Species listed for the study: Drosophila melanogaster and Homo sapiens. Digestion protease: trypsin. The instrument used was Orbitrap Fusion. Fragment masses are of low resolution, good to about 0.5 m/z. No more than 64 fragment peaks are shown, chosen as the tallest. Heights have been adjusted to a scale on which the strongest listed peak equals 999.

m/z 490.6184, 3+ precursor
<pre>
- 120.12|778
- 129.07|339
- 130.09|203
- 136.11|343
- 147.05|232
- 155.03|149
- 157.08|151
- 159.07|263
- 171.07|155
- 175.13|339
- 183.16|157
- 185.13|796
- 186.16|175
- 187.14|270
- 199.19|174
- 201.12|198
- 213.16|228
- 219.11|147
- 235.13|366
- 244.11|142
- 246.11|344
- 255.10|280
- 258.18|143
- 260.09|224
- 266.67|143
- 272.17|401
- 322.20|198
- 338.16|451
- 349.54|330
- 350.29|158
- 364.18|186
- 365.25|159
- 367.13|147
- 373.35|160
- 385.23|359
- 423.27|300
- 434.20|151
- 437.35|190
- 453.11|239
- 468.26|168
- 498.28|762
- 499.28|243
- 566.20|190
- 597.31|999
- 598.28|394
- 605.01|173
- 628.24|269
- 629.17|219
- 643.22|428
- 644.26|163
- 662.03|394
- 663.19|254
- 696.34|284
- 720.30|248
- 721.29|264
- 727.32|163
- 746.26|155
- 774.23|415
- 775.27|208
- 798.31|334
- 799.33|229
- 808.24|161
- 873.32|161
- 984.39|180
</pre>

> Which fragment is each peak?
y1 175.13
y2 272.17
y3 385.23
y4 498.28
y5 597.31
y6 696.34
y10(2+) 605.01
y11(2+) 662.03
b4(2+) 258.18
b5 643.22
b5(2+) 322.20
b6 774.23
b7 873.32
b7(2+) 437.35
y1-H2O 157.08
y2-NH3 255.10
y3-H2O 367.13
b2-H2O 244.11
immonium F 120.12
y4 M+1 499.28
y5 M+1 598.28
b5 M+1 644.26
b6 M+1 775.27

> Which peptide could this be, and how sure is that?
#1 FNRPQMVVLLPR [high, 99%]

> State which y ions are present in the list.
y1, y2, y3, y4, y5, y6, y10 and y11.

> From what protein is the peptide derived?
ATP-dependent DNA helicase II subunit 2 (ku80, L0CQ20, Drosophila melanogaster), residues 372 to 383.